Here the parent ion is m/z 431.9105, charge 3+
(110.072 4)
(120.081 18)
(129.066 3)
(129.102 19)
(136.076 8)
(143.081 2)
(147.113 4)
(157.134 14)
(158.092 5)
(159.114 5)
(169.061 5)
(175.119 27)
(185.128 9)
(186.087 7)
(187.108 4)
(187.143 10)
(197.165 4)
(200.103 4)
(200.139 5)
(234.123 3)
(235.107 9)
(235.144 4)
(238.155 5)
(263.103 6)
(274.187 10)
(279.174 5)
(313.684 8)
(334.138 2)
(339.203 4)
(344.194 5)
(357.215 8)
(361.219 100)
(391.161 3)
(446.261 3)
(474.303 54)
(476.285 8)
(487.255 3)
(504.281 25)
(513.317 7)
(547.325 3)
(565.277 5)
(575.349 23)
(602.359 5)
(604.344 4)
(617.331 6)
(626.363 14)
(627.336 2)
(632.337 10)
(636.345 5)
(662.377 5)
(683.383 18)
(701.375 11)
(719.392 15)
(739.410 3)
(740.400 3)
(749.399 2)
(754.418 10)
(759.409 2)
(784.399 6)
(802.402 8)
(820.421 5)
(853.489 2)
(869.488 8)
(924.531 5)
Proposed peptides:
1. KIDFAGSTLSVR: 0.99
Elemental formula: C57H96N16O18
Error: +0.6 ppm
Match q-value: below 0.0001
Source protein: CNH domain-containing protein (SMACR_04462, A0A8S9A021)
Residues: 184-195
Measured neutral mass: 1292.710 Da
Ion assignments: 120.081 immonium F | 129.066 int AG | 158.092 y1-17 | 159.114 int SV-28 | 175.119 y1 | 187.108 int SV | 235.107 int DF-28 | 263.103 int DF | 274.187 y2 | 279.174 y5-18^2 | 334.138 int DFA | 339.203 b3-18 | 344.194 y3-17 | 357.215 b3 | 361.219 y3 | 391.161 int DFAG | 474.303 y4 | 476.285 a4 | 487.255 b4-17 | 504.281 b4 | 575.349 y5 | 604.344 a6 | 632.337 b6 | 662.377 y6 | 719.392 y7 | 802.402 b8-18 | 820.421 b8

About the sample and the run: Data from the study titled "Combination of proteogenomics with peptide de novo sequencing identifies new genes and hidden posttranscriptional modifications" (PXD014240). Biological source: Sordaria macrospora. Conditions of this sample: strain: R19027 (wild type); genotype: wild type; genome: PRJNA391581; material: mycelium; time: 7 days; medium: BMM liquid medium; method: trypsin digestion, pH 8. Proteolysis was carried out with trypsin.